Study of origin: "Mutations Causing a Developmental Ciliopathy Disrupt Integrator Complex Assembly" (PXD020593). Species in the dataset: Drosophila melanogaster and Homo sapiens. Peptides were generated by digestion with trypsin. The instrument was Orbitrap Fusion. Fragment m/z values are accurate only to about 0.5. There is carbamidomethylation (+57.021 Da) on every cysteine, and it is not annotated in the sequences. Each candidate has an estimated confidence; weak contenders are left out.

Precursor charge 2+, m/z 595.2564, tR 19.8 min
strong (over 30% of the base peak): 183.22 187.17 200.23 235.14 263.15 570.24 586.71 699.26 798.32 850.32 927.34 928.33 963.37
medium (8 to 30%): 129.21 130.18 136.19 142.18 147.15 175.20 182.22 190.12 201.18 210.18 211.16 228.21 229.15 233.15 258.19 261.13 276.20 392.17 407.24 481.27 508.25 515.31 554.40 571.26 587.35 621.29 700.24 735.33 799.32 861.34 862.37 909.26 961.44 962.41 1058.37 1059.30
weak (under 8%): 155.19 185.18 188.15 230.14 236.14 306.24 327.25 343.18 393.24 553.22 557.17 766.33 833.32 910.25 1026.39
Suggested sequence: MMEVEYTMR
Certainty: near certain
Mods: none
Formula: C49H80N12O16S3
Error: +0.4 ppm
Explained intensity: 44%
Bonds covered: 8 of 8
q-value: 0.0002
Protein: Kinesin-like protein Klp61F (Klp61F, P46863)
Species: Drosophila melanogaster
Observed mass: 1188.498 Da
Stretches of unproven order: none
Peak identities: 136.19: Imm-Y; 175.20: y1; 235.14: a2; 263.15: b2; 306.24: y2; 392.17: b3; 393.24: b3 13C; 407.24: y3; 553.22: y4-NH3; 570.24: y4; 571.26: y4 13C; 699.26: y5; 700.24: y5 13C; 766.33: b6-NH3; 798.32: y6; 799.32: y6 13C; 927.34: y7; 928.33: y7 13C; 1058.37: y8; 1059.30: y8 13C